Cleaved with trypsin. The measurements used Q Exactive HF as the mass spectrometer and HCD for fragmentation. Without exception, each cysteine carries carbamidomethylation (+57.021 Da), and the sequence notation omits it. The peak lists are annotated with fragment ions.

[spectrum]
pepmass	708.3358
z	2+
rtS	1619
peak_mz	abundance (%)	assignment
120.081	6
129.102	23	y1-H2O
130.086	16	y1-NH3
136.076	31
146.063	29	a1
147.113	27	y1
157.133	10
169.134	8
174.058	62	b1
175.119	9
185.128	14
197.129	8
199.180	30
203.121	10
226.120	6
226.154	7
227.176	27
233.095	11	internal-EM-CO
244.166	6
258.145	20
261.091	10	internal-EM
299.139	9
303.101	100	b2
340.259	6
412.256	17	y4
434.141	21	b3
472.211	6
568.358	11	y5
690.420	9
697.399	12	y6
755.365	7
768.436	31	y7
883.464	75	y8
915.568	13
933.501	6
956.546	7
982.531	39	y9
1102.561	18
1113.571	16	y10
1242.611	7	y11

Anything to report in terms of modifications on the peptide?
Yes, the peptide has acetylation on the N-terminus.

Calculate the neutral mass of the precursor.
It is 1414.657 Da, since (m/z − 1.00728) × 2 gives that value.

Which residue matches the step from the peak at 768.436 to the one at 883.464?
The step is 115.028; aspartate (D) has residue mass 115.027 and matches it.

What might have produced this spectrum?
(ac)-MEMVDAERPPAK, probability 0.98

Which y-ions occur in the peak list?
y1, y4, y5, y6, y7, y8, y9, y10 and y11.